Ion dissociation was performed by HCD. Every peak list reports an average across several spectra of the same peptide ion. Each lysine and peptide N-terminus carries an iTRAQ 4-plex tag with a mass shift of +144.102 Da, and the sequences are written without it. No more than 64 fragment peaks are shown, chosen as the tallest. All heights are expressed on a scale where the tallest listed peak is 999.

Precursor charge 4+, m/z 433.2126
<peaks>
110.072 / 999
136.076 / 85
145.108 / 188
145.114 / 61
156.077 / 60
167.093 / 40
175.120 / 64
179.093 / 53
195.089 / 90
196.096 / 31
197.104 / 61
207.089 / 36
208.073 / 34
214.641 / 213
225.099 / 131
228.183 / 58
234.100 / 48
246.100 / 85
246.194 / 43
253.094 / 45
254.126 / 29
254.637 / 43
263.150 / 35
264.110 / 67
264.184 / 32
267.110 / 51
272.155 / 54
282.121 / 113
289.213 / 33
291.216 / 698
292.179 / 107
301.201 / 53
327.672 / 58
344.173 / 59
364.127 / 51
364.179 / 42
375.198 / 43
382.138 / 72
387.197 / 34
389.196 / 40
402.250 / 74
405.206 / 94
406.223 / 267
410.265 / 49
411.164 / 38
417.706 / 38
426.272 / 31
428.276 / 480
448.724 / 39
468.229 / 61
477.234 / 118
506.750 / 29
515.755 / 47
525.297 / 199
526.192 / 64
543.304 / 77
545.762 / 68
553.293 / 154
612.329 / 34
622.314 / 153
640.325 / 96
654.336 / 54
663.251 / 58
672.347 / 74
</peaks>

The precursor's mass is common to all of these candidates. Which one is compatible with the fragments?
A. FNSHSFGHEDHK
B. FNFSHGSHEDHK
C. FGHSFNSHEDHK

B, FNFSHGSHEDHK. Counting the matched b and y ions gives 9 for A, 17 for B and 10 for C.

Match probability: 99%
Annotated peaks:
mz,ion
291.216,y1
428.276,y2
214.641,y2++
543.304,y3
272.155,y3++
672.347,y4
405.206,y5++
448.724,y6++
477.234,y7++
545.762,y8++
364.179,y8+++
292.179,b1
406.223,b2
553.293,b3
640.325,b4
389.196,b5++
417.706,b6++
410.265,y2-H2O
263.150,y3-H2O++
654.336,y4-H2O
327.672,y4-H2O++
468.229,y7-H2O++
622.314,b4-H2O
264.184,a1
525.297,a3
612.329,a4
167.093,int. HG-CO
195.089,int. HG
197.104,int. SH-CO
207.089,int. SH-H2O
225.099,int. SH
253.094,int. DH
264.110,int. SHG-H2O
267.110,int. HE
282.121,int. SHG
364.127,int. HED-H2O
382.138,int. HED
411.164,int. GSHE
110.072,H immonium
145.108,tag ion